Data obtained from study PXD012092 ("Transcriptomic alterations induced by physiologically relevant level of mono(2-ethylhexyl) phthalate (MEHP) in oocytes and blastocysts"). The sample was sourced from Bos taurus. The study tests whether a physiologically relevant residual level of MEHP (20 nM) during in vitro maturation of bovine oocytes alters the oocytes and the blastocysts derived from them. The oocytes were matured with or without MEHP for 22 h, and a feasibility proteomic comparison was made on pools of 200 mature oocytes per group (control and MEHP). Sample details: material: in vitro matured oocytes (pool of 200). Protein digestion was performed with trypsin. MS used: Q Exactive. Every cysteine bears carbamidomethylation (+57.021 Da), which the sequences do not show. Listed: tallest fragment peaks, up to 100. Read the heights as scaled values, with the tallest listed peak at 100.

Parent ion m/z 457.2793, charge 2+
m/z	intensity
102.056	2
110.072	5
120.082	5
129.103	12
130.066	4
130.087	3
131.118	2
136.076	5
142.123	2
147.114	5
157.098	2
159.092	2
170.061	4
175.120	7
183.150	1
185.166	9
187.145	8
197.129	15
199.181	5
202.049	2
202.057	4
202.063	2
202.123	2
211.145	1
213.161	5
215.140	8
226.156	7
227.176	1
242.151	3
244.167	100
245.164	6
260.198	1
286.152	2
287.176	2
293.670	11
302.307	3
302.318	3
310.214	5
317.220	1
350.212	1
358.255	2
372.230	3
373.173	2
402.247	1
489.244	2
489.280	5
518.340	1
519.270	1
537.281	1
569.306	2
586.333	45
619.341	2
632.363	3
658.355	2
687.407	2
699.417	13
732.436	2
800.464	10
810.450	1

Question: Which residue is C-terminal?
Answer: R, arginine.

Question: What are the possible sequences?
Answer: ITLPSINR
Conf.: very strong
Alternatives: none

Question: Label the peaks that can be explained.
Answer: 175.120: y1, 187.145: a2, 197.129: b2-18, 215.140: b2, 293.670: y5(2+), 310.214: b3-18, 350.212: y6(2+), 402.247: y3, 489.280: y4, 569.306: y5-17, 586.333: y5, 699.417: y6, 800.464: y7

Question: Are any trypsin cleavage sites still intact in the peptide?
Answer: There are none.

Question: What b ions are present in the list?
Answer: b2.

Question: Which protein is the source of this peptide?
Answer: DDHD domain containing 2 (DDHD2, A0AAA9SFI1), residues 287 to 294.

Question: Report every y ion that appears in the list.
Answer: y1, y3, y4, y5, y6 and y7.